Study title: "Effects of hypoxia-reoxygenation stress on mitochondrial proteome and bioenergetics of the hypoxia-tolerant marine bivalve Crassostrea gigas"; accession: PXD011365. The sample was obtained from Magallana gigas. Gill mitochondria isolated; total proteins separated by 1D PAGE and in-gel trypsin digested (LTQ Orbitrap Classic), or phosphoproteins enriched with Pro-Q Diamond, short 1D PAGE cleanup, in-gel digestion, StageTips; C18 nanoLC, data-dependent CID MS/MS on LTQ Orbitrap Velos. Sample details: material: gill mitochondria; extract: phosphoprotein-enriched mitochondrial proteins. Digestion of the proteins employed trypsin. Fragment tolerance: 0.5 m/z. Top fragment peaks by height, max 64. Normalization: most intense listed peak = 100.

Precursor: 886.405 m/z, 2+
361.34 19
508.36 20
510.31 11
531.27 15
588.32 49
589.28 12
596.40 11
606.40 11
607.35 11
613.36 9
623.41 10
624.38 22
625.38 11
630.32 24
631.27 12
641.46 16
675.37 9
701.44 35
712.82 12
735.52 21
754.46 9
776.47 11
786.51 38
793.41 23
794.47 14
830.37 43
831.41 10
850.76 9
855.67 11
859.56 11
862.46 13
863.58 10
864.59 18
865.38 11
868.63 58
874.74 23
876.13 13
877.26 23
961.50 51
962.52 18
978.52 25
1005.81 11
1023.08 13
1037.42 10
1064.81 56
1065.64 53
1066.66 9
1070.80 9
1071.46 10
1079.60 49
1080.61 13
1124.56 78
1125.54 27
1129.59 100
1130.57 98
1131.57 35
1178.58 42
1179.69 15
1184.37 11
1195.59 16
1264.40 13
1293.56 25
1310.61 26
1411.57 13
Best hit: EAFNN(+0.98)AYMELGGLGER (prob. 85%) or EAFN(+0.98)NAYMELGGLGER (prob. 10%)
The site of the modification is ambiguous.
PTMs: deamidation on N5 | Molecular formula: C76H114N20O27S | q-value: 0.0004 | Residues whose order the peaks leave open: E1-A2, G12-L13, G14-R16
Fragment ions (top candidate):
ion	m/z
y3	361.34
y5	531.27
y6	588.32
y7	701.44
y8	830.37
y9	961.50
y10	1124.56
y11	1195.59
y12	1310.61
y13^2+	712.82
y14^2+	786.51
b9	1071.46
b10	1184.37
b13	1411.57
y11-NH3	1178.58
y12-NH3	1293.56
b6-H2O	630.32
b7-H2O	793.41
y6 isotope	589.28
b7-H2O isotope	794.47
y8 isotope	831.41
y9 isotope	962.52
y10 isotope	1125.54
y11-NH3 isotope	1179.69